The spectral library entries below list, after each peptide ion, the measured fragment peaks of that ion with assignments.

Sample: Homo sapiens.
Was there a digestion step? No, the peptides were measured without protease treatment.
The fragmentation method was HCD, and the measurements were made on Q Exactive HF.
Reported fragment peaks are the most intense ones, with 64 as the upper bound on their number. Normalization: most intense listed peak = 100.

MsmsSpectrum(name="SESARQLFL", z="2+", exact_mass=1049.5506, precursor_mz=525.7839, peaks=[
    (74.061, 6),
    (86.097, 56, "L/I immonium"),
    (88.040, 4),
    (110.072, 8),
    (118.087, 5),
    (120.081, 100, "F immonium"),
    (126.055, 3),
    (129.102, 6),
    (132.102, 39, "y(1)"),
    (134.027, 10),
    (136.076, 8),
    (154.050, 6),
    (158.092, 7),
    (166.086, 3),
    (169.061, 4),
    (171.077, 7),
    (171.113, 3),
    (173.129, 10),
    (181.097, 8),
    (186.088, 10),
    (189.087, 29, "a(2)"),
    (199.108, 4),
    (201.124, 10),
    (207.113, 9),
    (211.577, 5),
    (217.082, 20, "b(2)"),
    (219.134, 41),
    (233.165, 27),
    (235.108, 6),
    (251.151, 15),
    (261.160, 8, "y(2)-H2O"),
    (279.171, 19, "y(2)"),
    (282.145, 5),
    (330.159, 5, "b(6)^2"),
    (346.224, 12),
    (357.225, 4),
    (363.699, 3),
    (364.234, 11),
    (372.704, 17),
    (385.220, 10),
    (417.235, 4),
    (446.236, 5),
    (531.253, 4, "b(5)"),
    (556.321, 4),
    (597.299, 14),
    (615.362, 5),
    (633.372, 15),
    (659.311, 12, "b(6)"),
    (666.321, 10),
    (675.382, 6),
    (684.330, 18),
    (703.392, 4),
    (744.401, 12, "a(7)"),
    (747.451, 4, "y(6)"),
    (772.394, 27, "b(7)"),
    (788.461, 8),
    (789.466, 23),
    (803.405, 11),
    (831.400, 9),
    (834.484, 34, "y(7)"),
    (891.467, 5, "a(8)"),
    (901.426, 4),
    (918.438, 4),
    (919.460, 11, "b(8)")
])
Match probability: 99%

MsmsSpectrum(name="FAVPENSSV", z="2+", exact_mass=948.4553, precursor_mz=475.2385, peaks=[
    (70.066, 22, "P immonium"),
    (72.082, 100, "V immonium"),
    (84.045, 2, "E-H2O immonium"),
    (86.098, 19),
    (87.057, 12, "N immonium"),
    (102.056, 4, "E immonium"),
    (115.088, 2),
    (118.087, 57, "y(1)"),
    (120.082, 58, "F immonium"),
    (129.067, 2),
    (129.103, 3),
    (132.103, 3),
    (143.119, 3),
    (147.077, 4, "internal-SS-CO"),
    (157.062, 2, "internal-SS-H2O"),
    (159.078, 2),
    (159.114, 9),
    (174.089, 2, "internal-NS-CO"),
    (175.073, 8, "internal-SS"),
    (184.073, 5, "internal-NS-H2O"),
    (187.109, 7, "y(2)-H2O"),
    (187.145, 2),
    (191.110, 2),
    (191.119, 33, "a(2)"),
    (197.130, 2, "internal-VP"),
    (199.109, 6, "internal-PE-CO"),
    (202.084, 9, "internal-NS"),
    (205.120, 36, "y(2)"),
    (213.088, 4),
    (213.225, 6),
    (219.115, 81, "b(2)"),
    (226.084, 2),
    (227.104, 26, "internal-PE"),
    (233.166, 19),
    (244.131, 2),
    (261.162, 4),
    (271.106, 3),
    (273.162, 4),
    (284.126, 4),
    (302.349, 2),
    (313.153, 3),
    (318.183, 9, "b(3)"),
    (323.137, 3, "internal-PEN-H2O"),
    (326.173, 2, "internal-VPE"),
    (341.148, 29, "internal-PEN"),
    (364.176, 4),
    (370.175, 3),
    (398.169, 4),
    (400.185, 2),
    (410.170, 13),
    (415.236, 2, "b(4)"),
    (428.181, 12, "internal-PENS"),
    (462.164, 3),
    (479.192, 4),
    (480.176, 3),
    (485.202, 3),
    (497.202, 5),
    (509.240, 2),
    (515.213, 2, "internal-PENSS"),
    (544.280, 3, "b(5)"),
    (596.272, 5),
    (614.281, 2, "y(6)-H2O"),
    (615.268, 4, "y(6)-NH3"),
    (632.290, 7, "y(6)")
])
Match probability: 99%